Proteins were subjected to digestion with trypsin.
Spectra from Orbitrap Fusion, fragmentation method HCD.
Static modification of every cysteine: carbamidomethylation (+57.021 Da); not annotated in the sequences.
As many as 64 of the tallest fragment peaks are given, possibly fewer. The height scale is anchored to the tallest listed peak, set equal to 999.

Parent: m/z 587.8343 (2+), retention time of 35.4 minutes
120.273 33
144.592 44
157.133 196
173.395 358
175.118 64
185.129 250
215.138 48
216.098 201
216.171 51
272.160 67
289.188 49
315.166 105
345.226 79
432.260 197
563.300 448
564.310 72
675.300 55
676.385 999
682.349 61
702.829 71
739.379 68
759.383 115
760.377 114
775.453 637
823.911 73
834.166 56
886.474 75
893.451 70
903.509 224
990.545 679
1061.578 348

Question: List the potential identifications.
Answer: IASQVLMSGLR [99%]

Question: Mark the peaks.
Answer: a2 (157.133); y1 (175.118); b2 (185.129); int(SQ) (216.098); b3 (272.160); int(SQV) (315.166); y3 (345.226); y4 (432.260); y5 (563.300); y6 (676.385); y7 (775.453); y8-NH3 (886.474); y8 (903.509); y9 (990.545); y10 (1061.578)